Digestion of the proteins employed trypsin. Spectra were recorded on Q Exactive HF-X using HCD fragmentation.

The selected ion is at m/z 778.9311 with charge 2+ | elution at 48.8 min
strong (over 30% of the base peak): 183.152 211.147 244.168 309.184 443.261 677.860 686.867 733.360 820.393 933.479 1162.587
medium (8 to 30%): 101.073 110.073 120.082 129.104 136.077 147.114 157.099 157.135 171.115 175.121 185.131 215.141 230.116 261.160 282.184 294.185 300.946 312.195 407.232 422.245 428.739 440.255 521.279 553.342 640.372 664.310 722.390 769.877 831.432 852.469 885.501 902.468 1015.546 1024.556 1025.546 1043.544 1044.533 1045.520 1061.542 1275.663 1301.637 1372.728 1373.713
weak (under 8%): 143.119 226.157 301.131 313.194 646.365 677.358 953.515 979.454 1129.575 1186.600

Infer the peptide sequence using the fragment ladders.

The neutral mass calculated from the precursor m/z 778.9311 and charge 2+ is 1555.848 Da.

y ions read from the C-terminal end; the starting point is water plus a proton (19.018):
y1 147.114: +128.096 = K
y2 244.168: +97.054 = P
y3 407.232: +163.064 = Y
y4 521.279: +114.047 = N
y6 733.360: +212.081 = possibly D + P (order not shown)
y7 820.393: +87.033 = S
y8 933.479: +113.086 = L/I
y9 1061.542: +128.063 = Q
y10 1162.587: +101.045 = T
y11 1275.663: +113.076 = L/I
y12 1372.728: +97.065 = P
Spacing between the final y ion and MH+: 184.13 = possibly A + L/I (order not shown)

b-ion series, N-terminus onward, starting at 1.007 (a proton):
b2 185.131: +184.124 = possibly A + L/I (order not shown)
b3 282.184: +97.053 = P

These steps get as far as [gap 184.124]PLTQLS[gap 212.081]NYPK, leaving the gaps open. Mass does not tell L from I, so L stands for either.

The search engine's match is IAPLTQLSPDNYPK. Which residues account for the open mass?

184.124 = IA (calculated 184.121)
212.081 = PD (calculated 212.080)
Total: 1555.825 Da calculated, 1555.848 Da from the precursor.

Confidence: very high, 99%
Marked peaks:
101.073 imm(Q)
129.104 y1-H2O
136.077 imm(Y)
147.114 y1
157.135 a2
183.152 PL-CO internal
185.131 b2
211.147 PL internal
215.141 LT internal
226.157 y2-H2O
230.116 TQ internal
244.168 y2
282.184 b3
294.185 PLT-H2O internal
312.195 PLT internal
407.232 y3
440.255 PLTQ internal
521.279 y4
553.342 PLTQL internal
640.372 PLTQLS internal
677.860 y12-H2O++
686.867 y12++
722.390 y13++
733.360 y6
820.393 y7
933.479 y8
1061.542 y9
1162.587 y10
1275.663 y11
1372.728 y12